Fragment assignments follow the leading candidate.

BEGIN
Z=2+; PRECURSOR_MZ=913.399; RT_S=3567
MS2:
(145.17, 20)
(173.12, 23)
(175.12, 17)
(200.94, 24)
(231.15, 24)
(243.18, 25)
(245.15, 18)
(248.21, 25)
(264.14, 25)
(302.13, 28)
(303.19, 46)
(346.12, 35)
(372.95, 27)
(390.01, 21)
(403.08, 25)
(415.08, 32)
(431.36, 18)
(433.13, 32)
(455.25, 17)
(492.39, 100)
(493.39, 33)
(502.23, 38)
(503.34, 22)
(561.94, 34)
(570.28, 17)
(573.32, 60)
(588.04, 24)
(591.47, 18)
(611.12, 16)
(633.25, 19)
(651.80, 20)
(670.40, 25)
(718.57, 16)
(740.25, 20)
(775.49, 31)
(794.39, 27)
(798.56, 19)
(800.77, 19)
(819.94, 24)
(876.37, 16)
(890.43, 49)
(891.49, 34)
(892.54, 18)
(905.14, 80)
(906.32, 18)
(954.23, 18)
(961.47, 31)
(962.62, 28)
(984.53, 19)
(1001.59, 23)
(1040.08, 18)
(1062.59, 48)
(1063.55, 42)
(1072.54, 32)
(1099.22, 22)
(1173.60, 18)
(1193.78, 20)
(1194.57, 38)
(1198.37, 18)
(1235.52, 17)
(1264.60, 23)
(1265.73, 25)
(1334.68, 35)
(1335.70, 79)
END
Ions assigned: 573.32: y(6) | 890.43: y(9) | 1062.59: y(11) | 303.19: y(3) | 502.23: y(5) | 891.49: y(9) isotope | 433.13: b(4) | 415.08: b(4)-H2O | 961.47: y(10) | 775.49: y(8) | 302.13: b(3) | 1264.60: y(13) | 173.12: b(2) | 145.17: a(2) | 633.25: b(6) | 431.36: y(4) | 1235.52: b(12)-H2O | 175.12: y(1)
Top candidate: TAEMEAMTADMAAAQAGR
Conf.: almost certain
Competing matches: none found
Formula: C71H120N22O28S3 | Calculated mass: 1824.7805 Da | Explained intensity: 31% | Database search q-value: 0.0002 | Source protein: Putative peptidase (KEC54_08320, A0A1P8QWQ3) | Location: 252-269 | Taxon: Methylorubrum extorquens

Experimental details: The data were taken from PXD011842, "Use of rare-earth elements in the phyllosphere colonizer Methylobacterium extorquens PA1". In terms of species, the sample is from Methylorubrum extorquens PA1. Sample details: strain: PA1; material: bacterial cells. Digest: trypsin. For these measurements the instrument was Orbitrap Fusion and fragmentation was done by HCD. Low-resolution MS/MS; allow 0.5 m/z on fragment masses.